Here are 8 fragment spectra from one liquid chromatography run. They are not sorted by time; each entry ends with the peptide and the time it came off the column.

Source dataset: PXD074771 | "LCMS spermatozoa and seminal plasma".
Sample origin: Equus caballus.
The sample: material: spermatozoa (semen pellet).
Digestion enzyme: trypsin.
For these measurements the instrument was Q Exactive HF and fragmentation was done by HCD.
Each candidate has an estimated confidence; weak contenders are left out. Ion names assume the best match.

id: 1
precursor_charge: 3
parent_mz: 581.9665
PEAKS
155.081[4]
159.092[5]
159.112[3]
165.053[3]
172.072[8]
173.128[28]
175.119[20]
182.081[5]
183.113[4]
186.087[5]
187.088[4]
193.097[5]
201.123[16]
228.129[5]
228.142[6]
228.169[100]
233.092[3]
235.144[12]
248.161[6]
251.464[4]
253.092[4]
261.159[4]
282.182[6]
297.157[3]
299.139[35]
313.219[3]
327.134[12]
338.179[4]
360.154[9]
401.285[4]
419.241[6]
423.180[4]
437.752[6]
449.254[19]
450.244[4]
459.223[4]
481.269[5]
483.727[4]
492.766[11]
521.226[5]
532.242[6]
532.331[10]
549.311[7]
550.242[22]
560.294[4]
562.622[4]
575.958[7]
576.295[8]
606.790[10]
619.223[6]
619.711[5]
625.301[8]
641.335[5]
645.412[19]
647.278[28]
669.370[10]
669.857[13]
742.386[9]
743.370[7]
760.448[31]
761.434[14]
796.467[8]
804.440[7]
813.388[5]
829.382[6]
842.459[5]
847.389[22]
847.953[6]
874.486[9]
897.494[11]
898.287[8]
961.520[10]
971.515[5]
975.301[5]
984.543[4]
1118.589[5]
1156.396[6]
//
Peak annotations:
y1	175.119
y3	401.285
y4	532.331
y5	645.412
y6	760.448
y7	897.494
y7(2+)	449.254
y8	984.543
y8(2+)	492.766
y9(2+)	549.311
b4	532.242
b5	647.278
b7	847.389
b9(2+)	550.242
b10(2+)	606.790
b7-H2O	829.382
b8-H2O(2+)	483.727
prec-H2O(3+)	575.958
prec-NH3(3+)	576.295
Proposed peptides:
#1 RPYDDISHDLMLLR 99%
Retention time: 38.2 min

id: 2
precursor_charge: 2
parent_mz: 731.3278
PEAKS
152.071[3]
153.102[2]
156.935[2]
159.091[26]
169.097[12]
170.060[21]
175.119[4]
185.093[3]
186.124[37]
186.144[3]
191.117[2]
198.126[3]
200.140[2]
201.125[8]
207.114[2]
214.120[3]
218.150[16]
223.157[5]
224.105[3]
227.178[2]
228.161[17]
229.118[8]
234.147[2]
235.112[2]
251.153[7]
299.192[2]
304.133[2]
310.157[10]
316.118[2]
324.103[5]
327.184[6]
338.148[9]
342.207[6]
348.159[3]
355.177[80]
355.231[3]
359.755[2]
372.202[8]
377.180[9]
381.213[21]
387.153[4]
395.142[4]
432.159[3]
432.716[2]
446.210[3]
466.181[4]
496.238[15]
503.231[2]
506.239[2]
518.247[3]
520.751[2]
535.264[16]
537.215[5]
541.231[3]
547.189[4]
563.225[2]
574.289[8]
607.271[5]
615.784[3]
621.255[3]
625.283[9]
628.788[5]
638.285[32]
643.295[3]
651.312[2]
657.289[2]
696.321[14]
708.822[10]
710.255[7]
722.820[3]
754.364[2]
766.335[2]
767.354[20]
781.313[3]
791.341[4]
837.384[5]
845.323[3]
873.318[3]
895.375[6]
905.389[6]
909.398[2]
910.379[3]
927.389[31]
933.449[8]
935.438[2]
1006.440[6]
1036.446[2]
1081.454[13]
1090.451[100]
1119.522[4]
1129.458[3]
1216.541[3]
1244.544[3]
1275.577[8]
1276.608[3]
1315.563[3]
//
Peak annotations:
y2	218.150
y3	381.213
y4	496.238
y5	625.283
y6	696.321
y7	767.354
y8	927.389
y9	1090.451
y10	1275.577
y10(2+)	638.285
b2	372.202
b3	535.264
b5	766.335
b6	837.384
b8	1081.454
b8(2+)	541.231
b10	1315.563
y2-H2O	200.140
y2-NH3	201.125
y5-H2O	607.271
y9-NH3(2+)	537.215
b2-NH3	355.177
b3-NH3	518.247
prec-NH3(2+)	722.820
internal YC[Carbamidomethyl]	324.103
internal AAED	387.153
internal YC[Carbamidomethyl]A	395.142
W immonium	159.091
Proposed peptides:
#1 WK[Carbamidomethyl]YC[Carbamidomethyl]AAEDYAK 90%
Retention time: 23.9 min

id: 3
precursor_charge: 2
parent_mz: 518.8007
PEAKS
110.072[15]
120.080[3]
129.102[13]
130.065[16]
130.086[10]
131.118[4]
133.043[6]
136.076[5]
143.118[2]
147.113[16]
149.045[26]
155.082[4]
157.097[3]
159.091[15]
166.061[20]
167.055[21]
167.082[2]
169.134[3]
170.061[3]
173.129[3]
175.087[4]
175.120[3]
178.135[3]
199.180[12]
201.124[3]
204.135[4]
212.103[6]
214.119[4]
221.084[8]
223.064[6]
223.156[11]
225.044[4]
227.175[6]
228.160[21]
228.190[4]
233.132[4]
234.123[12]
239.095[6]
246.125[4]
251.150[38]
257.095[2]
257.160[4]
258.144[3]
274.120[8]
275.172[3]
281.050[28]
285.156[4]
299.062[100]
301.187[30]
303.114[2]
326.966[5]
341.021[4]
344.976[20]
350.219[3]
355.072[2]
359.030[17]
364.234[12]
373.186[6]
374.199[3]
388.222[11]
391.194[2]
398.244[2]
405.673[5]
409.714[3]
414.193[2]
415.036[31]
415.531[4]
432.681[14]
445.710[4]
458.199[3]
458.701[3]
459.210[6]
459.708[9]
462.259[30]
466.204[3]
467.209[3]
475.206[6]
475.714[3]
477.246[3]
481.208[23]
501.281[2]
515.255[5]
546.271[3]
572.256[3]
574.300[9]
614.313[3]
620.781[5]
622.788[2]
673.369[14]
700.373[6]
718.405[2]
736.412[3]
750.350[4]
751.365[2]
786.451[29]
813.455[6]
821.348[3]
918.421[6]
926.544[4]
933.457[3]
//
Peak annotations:
y1	147.113
y2	204.135
y3	301.187
y4	388.222
y5	574.300
y6	673.369
y7	786.451
y8(2+)	462.259
b2	251.150
b3	364.234
b6	736.412
y1-H2O	129.102
y1-NH3	130.086
b6-H2O	718.405
a2	223.156
internal HLV	350.219
internal VWS	373.186
H immonium	110.072
W immonium	159.091
Proposed peptides:
#1 IHLVWSPGK 99%
Retention time: 29.3 min

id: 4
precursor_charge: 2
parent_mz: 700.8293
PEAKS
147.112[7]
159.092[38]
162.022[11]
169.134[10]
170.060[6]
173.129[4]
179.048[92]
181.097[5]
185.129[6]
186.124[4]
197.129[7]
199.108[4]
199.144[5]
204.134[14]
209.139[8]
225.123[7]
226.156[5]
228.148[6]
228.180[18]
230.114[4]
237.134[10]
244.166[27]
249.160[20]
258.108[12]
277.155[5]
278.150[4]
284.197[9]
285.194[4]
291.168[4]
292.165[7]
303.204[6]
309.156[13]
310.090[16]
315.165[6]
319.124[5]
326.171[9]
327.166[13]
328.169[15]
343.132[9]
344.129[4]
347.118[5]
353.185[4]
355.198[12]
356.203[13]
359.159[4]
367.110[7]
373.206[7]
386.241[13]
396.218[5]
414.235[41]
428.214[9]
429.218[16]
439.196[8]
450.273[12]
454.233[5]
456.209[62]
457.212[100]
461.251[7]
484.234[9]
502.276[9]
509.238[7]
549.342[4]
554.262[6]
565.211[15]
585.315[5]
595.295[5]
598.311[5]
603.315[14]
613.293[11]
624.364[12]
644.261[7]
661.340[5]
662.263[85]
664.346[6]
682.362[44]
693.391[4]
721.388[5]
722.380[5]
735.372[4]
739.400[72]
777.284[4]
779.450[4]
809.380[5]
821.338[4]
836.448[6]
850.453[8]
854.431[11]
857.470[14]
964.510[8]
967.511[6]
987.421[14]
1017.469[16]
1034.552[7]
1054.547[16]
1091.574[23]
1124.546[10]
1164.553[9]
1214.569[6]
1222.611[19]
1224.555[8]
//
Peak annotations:
y1	179.048
y2	310.090
y3	367.110
y5	565.211
y6	662.263
y7	777.284
y9	987.421
b2	186.124
b3	315.165
b4	414.235
b6	624.364
b7	739.400
b8	836.448
b10	1034.552
b11	1091.574
b12	1222.611
b7-H2O	721.388
a4	386.241
internal EVP	326.171
internal PPTG	353.185
Proposed peptides:
#1 KGEVPIDPPTGMC[Carbamidomethyl] 99%
Retention time: 31.8 min

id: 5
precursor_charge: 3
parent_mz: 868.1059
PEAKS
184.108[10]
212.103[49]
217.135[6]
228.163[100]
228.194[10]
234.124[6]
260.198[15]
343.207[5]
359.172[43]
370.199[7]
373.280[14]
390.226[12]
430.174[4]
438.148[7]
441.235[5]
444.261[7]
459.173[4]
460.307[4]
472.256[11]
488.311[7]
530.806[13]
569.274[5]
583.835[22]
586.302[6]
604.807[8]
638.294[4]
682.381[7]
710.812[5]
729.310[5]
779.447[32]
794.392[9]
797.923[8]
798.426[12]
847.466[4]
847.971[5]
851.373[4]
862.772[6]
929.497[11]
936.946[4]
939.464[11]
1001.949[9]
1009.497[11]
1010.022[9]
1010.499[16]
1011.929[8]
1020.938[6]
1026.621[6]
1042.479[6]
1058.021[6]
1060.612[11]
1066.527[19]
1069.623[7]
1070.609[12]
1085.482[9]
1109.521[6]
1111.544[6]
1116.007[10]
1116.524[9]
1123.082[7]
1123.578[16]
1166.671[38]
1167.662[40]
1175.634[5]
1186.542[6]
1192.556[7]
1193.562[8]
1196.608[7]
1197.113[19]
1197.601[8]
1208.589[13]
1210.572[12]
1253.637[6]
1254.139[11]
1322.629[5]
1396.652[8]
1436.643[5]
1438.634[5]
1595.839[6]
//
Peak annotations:
y2	260.198
y3	373.280
y4	488.311
y9	1069.623
y10	1166.671
y10(2+)	583.835
y14(2+)	797.923
y15(2+)	847.466
b2	212.103
b3	359.172
b4	472.256
b5	586.302
b12	1436.643
b16(2+)	936.946
b18(2+)	1058.021
b5-NH3	569.274
b6-NH3	729.310
a2	184.108
a4	444.261
internal NC[Carbamidomethyl]Y	438.148
y14(2+) 13C	798.426
y15(2+) 13C	847.971
Proposed peptides:
#1 PNFLNC[Carbamidomethyl]YVSGFHPPEIEIDLLK 99%
Retention time: 47.3 min

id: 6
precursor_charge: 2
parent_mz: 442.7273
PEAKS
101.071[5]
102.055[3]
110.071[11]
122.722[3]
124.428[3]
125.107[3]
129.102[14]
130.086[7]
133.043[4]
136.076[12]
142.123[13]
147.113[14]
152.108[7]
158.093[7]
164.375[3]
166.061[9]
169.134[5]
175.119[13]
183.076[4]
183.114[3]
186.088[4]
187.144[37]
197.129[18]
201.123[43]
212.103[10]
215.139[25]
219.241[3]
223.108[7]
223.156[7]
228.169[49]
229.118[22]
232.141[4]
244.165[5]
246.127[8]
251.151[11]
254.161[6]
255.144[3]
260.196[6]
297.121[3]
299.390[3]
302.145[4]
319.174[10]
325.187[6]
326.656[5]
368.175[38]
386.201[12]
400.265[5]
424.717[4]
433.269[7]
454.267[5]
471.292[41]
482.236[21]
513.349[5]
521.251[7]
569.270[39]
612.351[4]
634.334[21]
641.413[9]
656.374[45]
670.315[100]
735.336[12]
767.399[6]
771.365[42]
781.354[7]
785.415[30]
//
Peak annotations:
y1	175.119
y2	232.141
y3	319.174
y4	482.236
y5	569.270
y6	670.315
y7	771.365
b2	215.139
y1-NH3	158.093
y3-NH3	302.145
y6-H2O(2+)	326.656
b2-H2O	197.129
a2	187.144
Y immonium	136.076
Proposed peptides:
#1 LTTSYSGR 99%
Retention time: 15.4 min

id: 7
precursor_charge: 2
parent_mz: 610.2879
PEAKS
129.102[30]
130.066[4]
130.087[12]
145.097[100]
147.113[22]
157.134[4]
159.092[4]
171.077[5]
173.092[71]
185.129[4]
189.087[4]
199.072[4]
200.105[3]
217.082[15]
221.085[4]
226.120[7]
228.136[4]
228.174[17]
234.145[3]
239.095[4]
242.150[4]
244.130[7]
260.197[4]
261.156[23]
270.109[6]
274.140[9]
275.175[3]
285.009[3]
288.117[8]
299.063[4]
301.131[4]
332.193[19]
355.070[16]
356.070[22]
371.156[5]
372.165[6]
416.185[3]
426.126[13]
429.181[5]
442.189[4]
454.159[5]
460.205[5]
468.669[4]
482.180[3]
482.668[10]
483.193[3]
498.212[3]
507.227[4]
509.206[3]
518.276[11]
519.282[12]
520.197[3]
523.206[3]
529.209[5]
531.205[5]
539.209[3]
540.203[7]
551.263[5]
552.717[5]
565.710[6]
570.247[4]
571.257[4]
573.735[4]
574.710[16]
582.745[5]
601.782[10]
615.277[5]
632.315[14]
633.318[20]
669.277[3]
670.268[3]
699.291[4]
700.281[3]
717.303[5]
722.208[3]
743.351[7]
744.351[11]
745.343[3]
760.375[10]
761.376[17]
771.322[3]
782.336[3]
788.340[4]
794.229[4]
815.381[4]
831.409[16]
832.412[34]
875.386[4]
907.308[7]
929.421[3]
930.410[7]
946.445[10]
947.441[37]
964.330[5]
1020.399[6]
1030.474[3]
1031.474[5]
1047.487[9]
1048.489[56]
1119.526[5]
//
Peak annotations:
y1	147.113
y2	261.156
y3	332.193
y4	518.276
y5	632.315
y6	760.375
y7	831.409
y8	946.445
y9	1047.487
b2	173.092
b3	274.140
b5	460.205
y1-H2O	129.102
y1-NH3	130.087
y2-NH3	244.130
y6-NH3	743.351
y8-NH3	929.421
b4-H2O	371.156
b5-H2O	442.189
b6-H2O	570.247
a2	145.097
prec-NH3(2+)	601.782
internal NWA	372.165
W immonium	159.092
Proposed peptides:
#1 TATN[Deamidated]AQNWANK 99%
Retention time: 18.8 min

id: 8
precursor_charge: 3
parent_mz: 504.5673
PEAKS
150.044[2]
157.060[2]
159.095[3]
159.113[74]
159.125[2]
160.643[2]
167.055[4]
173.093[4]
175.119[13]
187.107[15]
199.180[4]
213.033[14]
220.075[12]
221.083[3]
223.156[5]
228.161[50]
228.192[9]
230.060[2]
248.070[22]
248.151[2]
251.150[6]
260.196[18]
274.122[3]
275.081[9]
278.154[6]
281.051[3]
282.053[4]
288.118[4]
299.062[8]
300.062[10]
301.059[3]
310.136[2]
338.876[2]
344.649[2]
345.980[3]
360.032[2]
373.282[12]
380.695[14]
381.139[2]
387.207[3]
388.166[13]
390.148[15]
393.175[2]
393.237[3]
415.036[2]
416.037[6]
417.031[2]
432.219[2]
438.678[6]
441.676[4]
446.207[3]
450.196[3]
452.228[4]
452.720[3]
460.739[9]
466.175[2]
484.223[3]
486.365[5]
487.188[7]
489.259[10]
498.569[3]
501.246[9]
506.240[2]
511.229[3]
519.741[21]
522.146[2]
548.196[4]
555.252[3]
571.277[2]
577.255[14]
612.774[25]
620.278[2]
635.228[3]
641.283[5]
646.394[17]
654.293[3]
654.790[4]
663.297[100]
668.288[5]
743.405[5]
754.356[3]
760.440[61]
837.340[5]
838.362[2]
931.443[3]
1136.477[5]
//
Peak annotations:
y1	175.119
y4	489.259
y6(2+)	380.695
y8(2+)	519.741
y9(2+)	577.255
y10(2+)	612.774
y11(2+)	663.297
b2	187.107
y8-NH3(2+)	511.229
y9-NH3	1136.477
y11-H2O(2+)	654.293
y11-NH3(2+)	654.790
a2	159.113
prec-H2O(3+)	498.569
internal TAD	288.118
Proposed peptides:
#1 SVTADYDRDGAWR 99%
Retention time: 24.5 min